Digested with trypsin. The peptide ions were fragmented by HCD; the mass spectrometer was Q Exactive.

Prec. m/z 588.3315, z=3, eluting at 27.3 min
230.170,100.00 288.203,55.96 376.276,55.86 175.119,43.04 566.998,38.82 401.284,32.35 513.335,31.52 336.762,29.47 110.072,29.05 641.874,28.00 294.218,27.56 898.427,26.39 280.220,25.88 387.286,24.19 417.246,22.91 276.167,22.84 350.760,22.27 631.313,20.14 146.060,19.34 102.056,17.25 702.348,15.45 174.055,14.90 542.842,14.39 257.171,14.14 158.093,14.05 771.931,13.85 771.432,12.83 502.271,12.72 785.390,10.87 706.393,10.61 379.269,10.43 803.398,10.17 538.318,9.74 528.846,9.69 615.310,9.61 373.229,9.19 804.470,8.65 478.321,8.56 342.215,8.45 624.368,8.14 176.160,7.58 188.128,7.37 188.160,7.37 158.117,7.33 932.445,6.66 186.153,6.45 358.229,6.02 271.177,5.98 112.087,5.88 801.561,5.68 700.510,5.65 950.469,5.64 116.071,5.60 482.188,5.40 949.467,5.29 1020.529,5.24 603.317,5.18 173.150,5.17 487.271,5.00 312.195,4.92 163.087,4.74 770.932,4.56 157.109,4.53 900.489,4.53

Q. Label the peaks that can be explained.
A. y1 = 175.119 | y2 = 288.203 | y3 = 417.246 | b1++ = 294.218 | b2 = 700.510 | b2++ = 350.760 | b3 = 801.561 | b3++ = 401.284 | b5++ = 478.321 | b6++ = 542.842 | y1-H2O = 157.109 | y1-NH3 = 158.093 | y2-NH3 = 271.177 | y5-CH4SO = 615.310 | y8-CH4SO = 898.427 | precursor-CH4SO+++ = 566.998 | internal LTP = 312.195 | imm. E = 102.056 | imm. R-NH3 = 112.087 | tag ion = 230.170

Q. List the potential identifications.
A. [+229.1629]-K[+229.1629]LTPGEM[+15.9949]DEIR, 99%

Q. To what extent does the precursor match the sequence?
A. The calculated m/z comes out at 588.3306, for an error of +1.5 ppm.